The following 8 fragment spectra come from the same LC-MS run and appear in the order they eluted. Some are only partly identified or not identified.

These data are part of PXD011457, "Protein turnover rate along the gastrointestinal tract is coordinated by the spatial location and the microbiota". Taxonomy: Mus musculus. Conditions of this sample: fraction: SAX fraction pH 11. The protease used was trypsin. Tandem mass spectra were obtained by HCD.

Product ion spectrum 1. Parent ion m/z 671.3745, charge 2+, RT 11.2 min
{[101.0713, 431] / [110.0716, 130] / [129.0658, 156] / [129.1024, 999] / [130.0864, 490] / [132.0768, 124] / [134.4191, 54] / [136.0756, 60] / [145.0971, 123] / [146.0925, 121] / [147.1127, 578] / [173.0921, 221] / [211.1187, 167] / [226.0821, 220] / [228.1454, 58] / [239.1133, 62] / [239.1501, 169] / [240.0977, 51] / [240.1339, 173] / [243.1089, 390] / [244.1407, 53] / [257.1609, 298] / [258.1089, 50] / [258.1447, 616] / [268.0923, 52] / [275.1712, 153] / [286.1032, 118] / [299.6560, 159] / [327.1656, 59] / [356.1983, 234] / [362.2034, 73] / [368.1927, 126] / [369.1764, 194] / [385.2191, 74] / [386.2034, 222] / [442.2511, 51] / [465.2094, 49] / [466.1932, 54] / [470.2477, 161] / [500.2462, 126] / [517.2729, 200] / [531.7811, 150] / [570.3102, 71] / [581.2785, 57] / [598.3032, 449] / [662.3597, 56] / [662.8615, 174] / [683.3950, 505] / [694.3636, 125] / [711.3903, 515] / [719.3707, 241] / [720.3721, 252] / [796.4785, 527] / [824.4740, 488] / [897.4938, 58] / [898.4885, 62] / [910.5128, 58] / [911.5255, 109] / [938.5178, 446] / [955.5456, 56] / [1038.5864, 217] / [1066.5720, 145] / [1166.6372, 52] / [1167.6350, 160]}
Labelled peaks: 101.0713 imm(Q); 129.1024 y1-H2O; 130.0864 y1-NH3; 147.1127 y1; 211.1187 b2-NH3; 228.1454 b2; 243.1089 internal NQ; 257.1609 y2-H2O; 258.1447 y2-NH3; 275.1712 y2; 299.6560 b5++; 356.1983 b6++; 385.2191 y3-H2O; 386.2034 y3-NH3; 442.2511 a4; 470.2477 b4; 500.2462 y4-NH3; 517.2729 y4; 570.3102 a5; 581.2785 b5-NH3; 598.3032 b5; 662.3597 parent-NH3++; 662.8615 parent-NH3++ isotope; 683.3950 a6; 694.3636 b6-NH3; 711.3903 b6; 796.4785 a7; 824.4740 b7; 938.5178 b8; 1038.5864 a9; 1066.5720 b9
ID: ARNQQLINQQK with an M+1 precursor
Posterior probability: 99%

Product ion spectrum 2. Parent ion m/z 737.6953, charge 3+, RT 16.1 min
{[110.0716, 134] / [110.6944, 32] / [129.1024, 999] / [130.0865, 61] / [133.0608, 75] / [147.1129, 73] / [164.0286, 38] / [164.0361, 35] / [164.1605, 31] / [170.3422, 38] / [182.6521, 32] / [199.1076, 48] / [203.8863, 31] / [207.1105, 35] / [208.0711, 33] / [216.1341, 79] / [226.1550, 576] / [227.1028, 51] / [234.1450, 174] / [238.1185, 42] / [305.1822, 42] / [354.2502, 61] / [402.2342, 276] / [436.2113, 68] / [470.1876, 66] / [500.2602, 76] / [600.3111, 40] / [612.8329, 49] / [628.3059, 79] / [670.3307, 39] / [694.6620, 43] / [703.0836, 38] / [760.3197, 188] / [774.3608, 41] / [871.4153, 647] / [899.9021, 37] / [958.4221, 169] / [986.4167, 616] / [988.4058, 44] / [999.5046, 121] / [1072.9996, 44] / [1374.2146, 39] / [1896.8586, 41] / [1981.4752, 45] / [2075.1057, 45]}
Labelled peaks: 129.1024 y1-H2O; 130.0865 y1-NH3; 147.1129 y1; 199.1076 internal PE-CO; 216.1341 y2-H2O; 226.1550 internal PK; 227.1028 internal PE; 234.1450 y2; 305.1822 y3; 354.2502 internal PKK; 402.2342 y4; 436.2113 y8++; 470.1876 internal PEEN; 500.2602 y9++; 612.8329 y11++; 670.3307 b12++; 760.3197 b7; 774.3608 y7; 871.4153 y8; 958.4221 a9; 986.4167 b9; 999.5046 y9
ID: DQDSRSAPEPKKPEENPASK with an M+1 precursor
Posterior probability: 90%

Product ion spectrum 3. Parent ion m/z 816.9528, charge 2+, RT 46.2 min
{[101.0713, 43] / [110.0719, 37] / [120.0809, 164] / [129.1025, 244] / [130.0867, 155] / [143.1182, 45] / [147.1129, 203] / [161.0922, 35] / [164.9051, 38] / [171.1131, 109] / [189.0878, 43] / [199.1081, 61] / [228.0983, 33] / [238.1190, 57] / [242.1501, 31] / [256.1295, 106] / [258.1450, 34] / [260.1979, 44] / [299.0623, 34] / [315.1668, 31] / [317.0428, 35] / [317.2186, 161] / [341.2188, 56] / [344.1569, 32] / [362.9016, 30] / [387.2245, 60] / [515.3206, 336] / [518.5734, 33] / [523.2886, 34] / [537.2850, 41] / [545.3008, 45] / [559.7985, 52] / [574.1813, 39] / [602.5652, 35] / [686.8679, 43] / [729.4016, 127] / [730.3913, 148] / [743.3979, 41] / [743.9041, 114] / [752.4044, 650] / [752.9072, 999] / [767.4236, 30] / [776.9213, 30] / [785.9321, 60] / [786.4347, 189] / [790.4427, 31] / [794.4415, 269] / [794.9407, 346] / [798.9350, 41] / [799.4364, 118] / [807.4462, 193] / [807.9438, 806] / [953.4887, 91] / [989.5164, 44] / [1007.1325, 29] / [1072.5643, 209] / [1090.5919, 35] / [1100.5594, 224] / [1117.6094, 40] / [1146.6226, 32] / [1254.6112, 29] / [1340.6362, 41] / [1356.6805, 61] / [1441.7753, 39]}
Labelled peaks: 120.0809 imm(F); 129.1025 y1-H2O; 130.0867 y1-NH3; 147.1129 y1; 161.0922 a2; 189.0878 b2; 228.0983 b3-H2O; 238.1190 internal PTG-H2O; 256.1295 internal PTG; 258.1450 internal SGL; 260.1979 y2; 317.2186 y3; 515.3206 y5; 686.8679 b15++; 743.3979 b16++; 743.9041 b16++ isotope; 767.4236 b8-H2O; 790.4427 y8; 807.4462 parent-H2O++; 807.9438 parent-NH3++; 953.4887 b11-NH3; 1100.5594 b12-NH3; 1117.6094 y12
ID: TSGLRGRGGAGFPTGLK with an M+1 precursor
Posterior probability: 90%

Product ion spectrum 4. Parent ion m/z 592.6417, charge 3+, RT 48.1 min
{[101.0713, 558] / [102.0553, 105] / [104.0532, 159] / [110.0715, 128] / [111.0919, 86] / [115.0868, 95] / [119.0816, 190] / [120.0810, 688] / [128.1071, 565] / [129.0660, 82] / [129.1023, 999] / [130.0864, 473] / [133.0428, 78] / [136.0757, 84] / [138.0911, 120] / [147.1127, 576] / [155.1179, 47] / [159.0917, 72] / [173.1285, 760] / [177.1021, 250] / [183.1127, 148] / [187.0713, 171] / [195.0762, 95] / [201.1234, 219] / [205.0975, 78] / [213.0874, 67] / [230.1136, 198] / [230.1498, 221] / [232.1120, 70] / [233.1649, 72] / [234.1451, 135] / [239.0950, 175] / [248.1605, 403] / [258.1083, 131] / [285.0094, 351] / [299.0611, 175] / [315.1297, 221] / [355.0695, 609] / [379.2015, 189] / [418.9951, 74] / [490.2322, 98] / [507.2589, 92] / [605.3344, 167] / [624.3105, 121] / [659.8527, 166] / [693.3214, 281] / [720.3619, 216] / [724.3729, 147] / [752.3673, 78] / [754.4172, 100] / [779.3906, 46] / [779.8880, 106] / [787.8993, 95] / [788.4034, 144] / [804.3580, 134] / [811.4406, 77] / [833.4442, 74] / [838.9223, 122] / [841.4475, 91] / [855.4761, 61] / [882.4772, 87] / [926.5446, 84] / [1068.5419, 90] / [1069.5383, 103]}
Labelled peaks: 101.0713 imm(Q); 102.0553 imm(E); 104.0532 imm(M); 129.1023 y1-H2O; 130.0864 y1-NH3; 147.1127 y1; 173.1285 a2; 183.1127 b2-H2O; 201.1234 b2; 230.1498 y2-H2O; 248.1605 y2; 315.1297 internal QGE; 379.2015 y3; 490.2322 y4-NH3; 507.2589 y4; 693.3214 y6; 779.3906 y13-NH3++; 779.8880 y13-NH3++ isotope; 787.8993 y13++; 788.4034 y13++ isotope; 804.3580 y7-NH3; 841.4475 b7
ID: VTQELRNIQGEQMTK with an M+1 precursor
Posterior probability: 60%
Also possible: VTQELRNIQ[Deamidated]GEQMTK (confidence 25%); VTQELRN[Deamidated]IQGEQMTK (confidence 15%)
A deamidated peptide is hard to tell from a heavier isotope of the unmodified one.

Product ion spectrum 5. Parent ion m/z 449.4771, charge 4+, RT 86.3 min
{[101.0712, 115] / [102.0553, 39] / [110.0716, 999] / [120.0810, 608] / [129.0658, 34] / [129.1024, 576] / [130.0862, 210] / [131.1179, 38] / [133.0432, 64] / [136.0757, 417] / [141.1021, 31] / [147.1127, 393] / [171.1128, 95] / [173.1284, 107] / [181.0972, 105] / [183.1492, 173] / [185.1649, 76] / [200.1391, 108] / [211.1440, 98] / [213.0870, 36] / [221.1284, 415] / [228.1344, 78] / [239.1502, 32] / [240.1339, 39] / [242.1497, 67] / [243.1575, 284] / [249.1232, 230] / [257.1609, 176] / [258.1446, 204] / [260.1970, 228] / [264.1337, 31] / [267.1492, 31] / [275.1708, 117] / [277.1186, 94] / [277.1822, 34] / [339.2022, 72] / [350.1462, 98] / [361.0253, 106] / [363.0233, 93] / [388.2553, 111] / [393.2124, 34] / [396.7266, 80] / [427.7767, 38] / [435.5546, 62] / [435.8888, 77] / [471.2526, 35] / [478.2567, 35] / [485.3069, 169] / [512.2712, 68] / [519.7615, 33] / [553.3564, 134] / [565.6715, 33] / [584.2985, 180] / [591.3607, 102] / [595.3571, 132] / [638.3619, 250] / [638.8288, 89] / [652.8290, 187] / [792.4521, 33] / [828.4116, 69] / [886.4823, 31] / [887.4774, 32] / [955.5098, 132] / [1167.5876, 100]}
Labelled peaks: 102.0553 imm(E); 110.0716 imm(H); 120.0810 imm(F); 129.1024 y1-H2O; 130.0862 y1-NH3; 133.0432 imm(C(cam)); 147.1127 y1; 200.1391 y3-NH3++; 221.1284 a2; 249.1232 b2; 260.1970 y2; 277.1822 y4++; 471.2526 y7++; 519.7615 y8-NH3++; 553.3564 y4; 828.4116 y6
ID: TFFENVNLC[Carbamidomethyl]DHRLK with an M+2 precursor
Posterior probability: 90%

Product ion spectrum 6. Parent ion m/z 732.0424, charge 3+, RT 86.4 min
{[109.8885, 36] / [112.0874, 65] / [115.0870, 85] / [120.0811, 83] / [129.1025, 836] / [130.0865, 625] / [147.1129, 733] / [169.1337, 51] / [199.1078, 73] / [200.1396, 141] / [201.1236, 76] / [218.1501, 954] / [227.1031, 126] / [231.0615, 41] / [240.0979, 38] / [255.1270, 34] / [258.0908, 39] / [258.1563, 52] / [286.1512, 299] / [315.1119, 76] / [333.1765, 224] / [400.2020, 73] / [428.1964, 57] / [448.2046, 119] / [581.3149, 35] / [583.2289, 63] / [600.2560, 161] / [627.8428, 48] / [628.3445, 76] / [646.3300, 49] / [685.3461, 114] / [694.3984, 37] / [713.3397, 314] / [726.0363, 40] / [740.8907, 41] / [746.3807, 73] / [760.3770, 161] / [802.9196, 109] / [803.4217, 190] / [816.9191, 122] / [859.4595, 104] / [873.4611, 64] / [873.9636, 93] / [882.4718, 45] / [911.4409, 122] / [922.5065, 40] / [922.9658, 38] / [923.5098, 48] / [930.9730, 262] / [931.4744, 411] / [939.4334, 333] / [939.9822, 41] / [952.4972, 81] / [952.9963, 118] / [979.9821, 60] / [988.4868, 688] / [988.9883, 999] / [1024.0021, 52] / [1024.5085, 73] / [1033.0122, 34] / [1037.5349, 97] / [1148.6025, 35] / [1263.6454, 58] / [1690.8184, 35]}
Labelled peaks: 112.0874 imm(R-NH3); 129.1025 y1-H2O; 130.0865 y1-NH3; 147.1129 y1; 199.1078 internal PE-CO; 200.1396 y2-H2O; 201.1236 y2-NH3; 218.1501 y2; 227.1031 internal PE; 231.0615 internal DD; 258.0908 internal PC[Carbamidomethyl]; 315.1119 internal PC[Carbamidomethyl]G; 333.1765 y3; 428.1964 internal PC[Carbamidomethyl]GL; 448.2046 y4; 581.3149 internal PVRNN; 627.8428 y11++; 694.3984 internal PVRNNL; 726.0363 parent-H2O+++; 740.8907 y13++; 873.9636 b15++; 922.9658 b16-NH3++; 931.4744 b16++; 979.9821 b17-H2O++; 988.9883 b17++; 1024.5085 b18++
ID: [Carbamyl]-SRPC[Carbamidomethyl]GLPEPVRNNLIDDAK
Posterior probability: 30%
Also possible: something unlisted (confidence 70%)

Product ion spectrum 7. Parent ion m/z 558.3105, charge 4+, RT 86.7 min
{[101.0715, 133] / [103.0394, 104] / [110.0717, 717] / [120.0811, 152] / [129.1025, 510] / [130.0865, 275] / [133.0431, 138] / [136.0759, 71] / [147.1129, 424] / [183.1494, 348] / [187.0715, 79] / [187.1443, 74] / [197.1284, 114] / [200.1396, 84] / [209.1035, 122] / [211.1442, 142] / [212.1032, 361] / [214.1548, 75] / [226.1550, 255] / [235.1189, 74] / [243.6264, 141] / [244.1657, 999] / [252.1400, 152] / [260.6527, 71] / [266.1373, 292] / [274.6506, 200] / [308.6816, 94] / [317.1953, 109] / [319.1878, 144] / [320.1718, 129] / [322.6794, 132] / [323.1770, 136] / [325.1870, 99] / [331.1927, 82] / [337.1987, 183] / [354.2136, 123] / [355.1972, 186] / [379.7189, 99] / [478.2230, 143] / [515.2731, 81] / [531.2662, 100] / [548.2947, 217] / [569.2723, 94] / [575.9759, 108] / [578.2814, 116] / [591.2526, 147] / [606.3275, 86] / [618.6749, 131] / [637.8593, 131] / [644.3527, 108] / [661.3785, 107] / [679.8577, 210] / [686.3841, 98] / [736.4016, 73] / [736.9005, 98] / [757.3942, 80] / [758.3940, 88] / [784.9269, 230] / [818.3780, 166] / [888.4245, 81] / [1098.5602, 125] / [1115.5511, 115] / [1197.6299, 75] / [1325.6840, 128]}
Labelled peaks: 101.0715 imm(Q); 110.0717 imm(H); 129.1025 y1-H2O; 130.0865 y1-NH3; 133.0431 imm(C(cam)); 147.1129 y1; 183.1494 internal LP-CO; 200.1396 b2; 209.1035 internal AH; 211.1442 internal LP; 212.1032 internal PN; 226.1550 y2-H2O; 235.1189 internal HP; 244.1657 y2; 266.1373 b5-NH3++; 274.6506 b5++; 319.1878 b3-H2O; 320.1718 b3-NH3; 322.6794 b6-NH3++; 325.1870 internal PNL; 331.1927 b6++; 337.1987 b3; 354.2136 y3-H2O; 355.1972 y3-NH3; 379.7189 b7++; 531.2662 b5-NH3; 548.2947 b5; 644.3527 b6-NH3; 661.3785 b6; 679.8577 y11++; 736.4016 y12++; 736.9005 y12++ isotope; 784.9269 y13++
ID: KAHPNLPILIREC[Carbamidomethyl]SEVQPK with an M+1 precursor
Posterior probability: 90%

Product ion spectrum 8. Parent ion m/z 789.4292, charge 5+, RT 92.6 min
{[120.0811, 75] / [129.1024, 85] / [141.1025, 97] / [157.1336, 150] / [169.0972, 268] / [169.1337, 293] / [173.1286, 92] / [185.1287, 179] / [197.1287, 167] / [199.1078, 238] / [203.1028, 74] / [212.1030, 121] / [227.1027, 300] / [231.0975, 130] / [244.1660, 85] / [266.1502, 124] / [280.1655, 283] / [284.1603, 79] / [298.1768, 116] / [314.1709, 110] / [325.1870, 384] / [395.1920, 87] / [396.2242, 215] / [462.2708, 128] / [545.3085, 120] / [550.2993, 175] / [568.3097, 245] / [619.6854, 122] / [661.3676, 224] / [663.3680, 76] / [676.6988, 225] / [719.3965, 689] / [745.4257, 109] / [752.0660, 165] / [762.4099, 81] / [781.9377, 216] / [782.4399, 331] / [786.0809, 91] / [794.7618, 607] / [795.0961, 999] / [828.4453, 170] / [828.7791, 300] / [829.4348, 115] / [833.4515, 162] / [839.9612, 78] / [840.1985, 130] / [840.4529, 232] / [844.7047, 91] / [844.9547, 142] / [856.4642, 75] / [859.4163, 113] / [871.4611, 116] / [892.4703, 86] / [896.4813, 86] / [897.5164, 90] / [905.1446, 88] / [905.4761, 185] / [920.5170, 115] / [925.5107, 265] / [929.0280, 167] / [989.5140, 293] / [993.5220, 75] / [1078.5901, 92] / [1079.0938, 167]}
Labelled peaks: 129.1024 y1-H2O; 266.1502 internal APP; 280.1655 internal PVT-H2O; 298.1768 internal PVT; 325.1870 internal PVQ; 395.1920 internal PEPA; 396.2242 internal APVQ; 462.2708 internal PPAPV; 550.2993 b6-H2O; 568.3097 b6; 619.6854 y17+++; 663.3680 y18+++; 719.3965 y20+++; 762.4099 b8; 794.7618 y22+++; 795.0961 y22+++ isotope; 828.4453 y23+++; 828.7791 y23+++ isotope; 833.4515 b9; 871.4611 y24+++; 905.1446 y25+++; 905.4761 y25+++ isotope; 920.5170 y17-NH3++; 929.0280 y17++; 1078.5901 y20++; 1079.0938 y20++ isotope
ID: TAPVQAPPAPVTVTETPEPAMPSGVYRPPGARLTTTRK with an M+1 precursor
Posterior probability: 90%